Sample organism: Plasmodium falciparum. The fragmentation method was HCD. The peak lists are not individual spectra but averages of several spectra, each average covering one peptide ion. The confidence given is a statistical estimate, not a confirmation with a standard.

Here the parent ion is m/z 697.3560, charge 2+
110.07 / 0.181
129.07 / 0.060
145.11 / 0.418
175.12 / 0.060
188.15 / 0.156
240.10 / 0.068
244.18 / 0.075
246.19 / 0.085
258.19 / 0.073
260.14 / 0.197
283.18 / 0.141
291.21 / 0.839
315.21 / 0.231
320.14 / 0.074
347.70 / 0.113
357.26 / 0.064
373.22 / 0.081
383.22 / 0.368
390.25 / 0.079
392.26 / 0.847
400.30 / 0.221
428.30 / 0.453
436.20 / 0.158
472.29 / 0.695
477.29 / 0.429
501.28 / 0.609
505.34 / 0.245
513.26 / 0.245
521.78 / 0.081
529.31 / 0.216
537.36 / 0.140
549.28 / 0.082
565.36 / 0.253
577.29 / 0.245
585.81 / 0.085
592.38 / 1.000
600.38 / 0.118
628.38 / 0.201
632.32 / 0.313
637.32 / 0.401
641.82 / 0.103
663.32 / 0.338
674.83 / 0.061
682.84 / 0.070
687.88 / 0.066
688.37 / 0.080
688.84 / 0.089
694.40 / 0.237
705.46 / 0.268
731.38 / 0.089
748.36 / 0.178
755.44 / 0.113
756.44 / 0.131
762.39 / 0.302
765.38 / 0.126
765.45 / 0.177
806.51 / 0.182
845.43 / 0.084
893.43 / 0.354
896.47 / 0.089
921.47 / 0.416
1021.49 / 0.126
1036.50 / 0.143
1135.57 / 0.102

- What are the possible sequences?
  {"(+144.10)-DLQMVNITC(+57.02)R": "99%"}

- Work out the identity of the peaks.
  501.28 (b3), 145.11 (intact tag), 893.43 (y7), 663.32 (y5), 632.32 (b4), 762.39 (y6), 260.14 (b1), 436.20 (y3), 1021.49 (y8), 731.38 (b5), 688.84 (precursor-NH3^2+), 845.43 (b6), 549.28 (y4), 373.22 (b2), 175.12 (y1)

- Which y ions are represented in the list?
  y1, y3, y4, y5, y6, y7 and y8.